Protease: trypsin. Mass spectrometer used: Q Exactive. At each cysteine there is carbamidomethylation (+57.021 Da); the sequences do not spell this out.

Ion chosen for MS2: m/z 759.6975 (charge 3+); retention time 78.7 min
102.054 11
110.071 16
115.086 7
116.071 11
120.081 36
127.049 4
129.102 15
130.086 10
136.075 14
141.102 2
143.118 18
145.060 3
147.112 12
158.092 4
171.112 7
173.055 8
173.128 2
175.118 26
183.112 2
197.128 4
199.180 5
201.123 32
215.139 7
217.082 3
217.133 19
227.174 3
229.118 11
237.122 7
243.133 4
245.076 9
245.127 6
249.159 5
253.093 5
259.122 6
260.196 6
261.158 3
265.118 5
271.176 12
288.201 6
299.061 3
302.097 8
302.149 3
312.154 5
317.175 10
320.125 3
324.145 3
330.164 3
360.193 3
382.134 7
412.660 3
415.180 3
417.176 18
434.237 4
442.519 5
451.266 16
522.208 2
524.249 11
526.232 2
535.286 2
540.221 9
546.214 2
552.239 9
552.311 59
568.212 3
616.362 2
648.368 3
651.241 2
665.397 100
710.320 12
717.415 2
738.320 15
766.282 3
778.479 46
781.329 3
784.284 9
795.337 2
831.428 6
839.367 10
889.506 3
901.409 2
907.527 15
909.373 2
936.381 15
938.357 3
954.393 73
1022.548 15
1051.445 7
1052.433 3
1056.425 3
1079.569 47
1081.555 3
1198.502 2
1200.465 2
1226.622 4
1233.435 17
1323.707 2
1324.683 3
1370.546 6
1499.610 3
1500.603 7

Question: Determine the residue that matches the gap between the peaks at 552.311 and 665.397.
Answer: The match is leucine or isoleucine (L/I): gap 113.086, residue mass 113.084.

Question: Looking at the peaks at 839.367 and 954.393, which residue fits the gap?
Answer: That is a gap of 115.026, so it matches aspartate (D) (residue mass 115.027).

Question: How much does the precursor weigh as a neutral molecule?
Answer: 2276.071 Da; that is (m/z − 1.00728) times 3.

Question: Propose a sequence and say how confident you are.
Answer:
* GIEDHWTDPFGDEIITYLR (firm)

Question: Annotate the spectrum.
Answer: {"immonium E": 102.054, "immonium H": 110.071, "immonium F": 120.081, "immonium Y": 136.075, "a2": 143.118, "int(GD-CO)": 145.060, "y1-NH3": 158.092, "b2": 171.112, "int(GD)": 173.055, "y1": 175.118, "int(IT-H2O)": 197.128, "int(II-CO)": 199.180, "int(IT)": 215.139, "int(TD)": 217.082, "int(PF-CO)": 217.133, "int(II)": 227.174, "int(TY-CO)": 237.122, "int(IE)": 243.133, "int(ED)": 245.076, "int(PF)": 245.127, "int(DH)": 253.093, "int(TY)": 265.118, "y2-NH3": 271.176, "y2": 288.201, "int(GDE)": 302.097, "int(PFG)": 302.149, "int(FGD)": 320.125, "int(HW)": 324.145, "int(EDH)": 382.134, "b4": 415.180, "int(DPFG)": 417.176, "y3-NH3": 434.237, "y3": 451.266, "a5": 524.249, "b9++": 526.232, "y4-NH3": 535.286, "int(DHWT)": 540.221, "int(PFGDE)": 546.214, "b5": 552.239, "y4": 552.311, "int(EDHW)": 568.212, "y5-NH3": 648.368, "y5": 665.397, "a6": 710.320, "b6": 738.320, "y6": 778.479, "b7": 839.367, "y7-H2O": 889.506, "y7": 907.527, "b8-H2O": 936.381, "b8": 954.393, "y8": 1022.548, "b9": 1051.445, "y9": 1079.569, "b10": 1198.502, "y10": 1226.622, "y11": 1323.707, "b12": 1370.546, "b13": 1499.610}

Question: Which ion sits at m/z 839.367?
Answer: For m/z 839.367, the assignment is b7: the first 7 residues (GIEDHWT), charge 1+.

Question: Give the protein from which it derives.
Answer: ADP-ribosylglycohydrolase (HMPREF9195_01188, A0AA87NMG5, Treponema medium), residues 421 to 439.

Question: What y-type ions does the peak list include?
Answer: y1, y2, y3, y4, y5, y6, y7, y8, y9, y10 and y11.